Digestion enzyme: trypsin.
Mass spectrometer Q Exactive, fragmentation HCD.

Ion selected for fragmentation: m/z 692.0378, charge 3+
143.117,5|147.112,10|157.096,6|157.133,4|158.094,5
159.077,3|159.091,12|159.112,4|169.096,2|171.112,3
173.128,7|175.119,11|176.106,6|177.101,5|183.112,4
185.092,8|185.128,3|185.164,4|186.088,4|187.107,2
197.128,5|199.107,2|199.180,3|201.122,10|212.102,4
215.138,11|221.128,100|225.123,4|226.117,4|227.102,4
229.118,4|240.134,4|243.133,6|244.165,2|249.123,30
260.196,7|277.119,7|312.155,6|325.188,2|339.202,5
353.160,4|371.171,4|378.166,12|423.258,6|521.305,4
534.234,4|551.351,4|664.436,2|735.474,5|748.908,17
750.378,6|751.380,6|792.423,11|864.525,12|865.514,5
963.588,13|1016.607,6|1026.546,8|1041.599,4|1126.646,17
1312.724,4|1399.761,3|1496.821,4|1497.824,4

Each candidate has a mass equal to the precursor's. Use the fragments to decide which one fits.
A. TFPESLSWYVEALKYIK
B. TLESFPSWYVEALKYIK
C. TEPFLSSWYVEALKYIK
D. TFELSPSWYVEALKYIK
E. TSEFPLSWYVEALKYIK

Option D: TFELSPSWYVEALKYIK. Matched b and y ions by option: 12 for A, 14 for B, 11 for C, 16 for D and 11 for E.

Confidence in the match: almost certain
Labelled peaks: 221.128 -> a2 | 249.123 -> b2 | 748.908 -> y12^2 | 1126.646 -> y9 | 963.588 -> y8 | 159.091 -> W immonium | 864.525 -> y7 | 378.166 -> b3 | 215.138 -> EL-CO internal | 792.423 -> y13^2 | 201.122 -> LS internal | 147.112 -> y1 | 185.092 -> SP internal | 260.196 -> y2 | 277.119 -> FE internal | 173.128 -> LS-CO internal | 157.096 -> SP-CO internal | 243.133 -> EL internal | 423.258 -> y3 | 735.474 -> y6 | 229.118 -> VE internal | 1497.824 -> y12 iso1 | 353.160 -> PSW-H2O internal | 1496.821 -> y12 | 534.234 -> PSWY internal | 1312.724 -> y10 | 371.171 -> PSW internal | 183.112 -> LS-H2O internal | 225.123 -> EL-H2O internal | 551.351 -> y4 | 157.133 -> AL-CO internal | 1399.761 -> y11 | 185.128 -> AL internal | 664.436 -> y5